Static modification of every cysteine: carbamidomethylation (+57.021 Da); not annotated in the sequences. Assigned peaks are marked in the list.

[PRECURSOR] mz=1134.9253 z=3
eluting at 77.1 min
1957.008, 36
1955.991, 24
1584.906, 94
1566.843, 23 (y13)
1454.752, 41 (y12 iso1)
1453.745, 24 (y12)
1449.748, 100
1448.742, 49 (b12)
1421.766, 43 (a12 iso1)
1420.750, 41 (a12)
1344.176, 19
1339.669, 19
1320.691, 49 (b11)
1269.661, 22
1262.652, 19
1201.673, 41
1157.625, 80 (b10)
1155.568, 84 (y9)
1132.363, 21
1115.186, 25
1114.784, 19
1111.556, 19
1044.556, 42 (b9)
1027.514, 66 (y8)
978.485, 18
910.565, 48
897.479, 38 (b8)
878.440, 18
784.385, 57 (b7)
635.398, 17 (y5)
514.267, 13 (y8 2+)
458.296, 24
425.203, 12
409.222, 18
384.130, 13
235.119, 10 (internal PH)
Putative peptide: GRDNIIDLFLYQPQYLNAIQTMCPHILR
P(correct): 90%
Alternative assignments: none in contention
Modified residues: only the fixed ones; Chemical formula: C153H240N42O42S2; Precursor mass error: +4.8 ppm; Backbone bonds with an ion: 11 of 27; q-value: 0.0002; Protein match: Eukaryotic translation initiation factor 3 subunit E (EIF3E, P60228); Precursor neutral mass: 3401.754 Da

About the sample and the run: The sample analysed here came from Homo sapiens. Sample conditions: strain: HEK293T; material: cells; treatment: paclitaxel (mitotic arrest); time: mitosis; medium: DMEM with 10% fetal bovine serum; extract: anti-FLAG immunoprecipitation, in-gel digest. Enzyme used for proteolysis: trypsin. MS instrument: Q Exactive HF | fragmentation: HCD.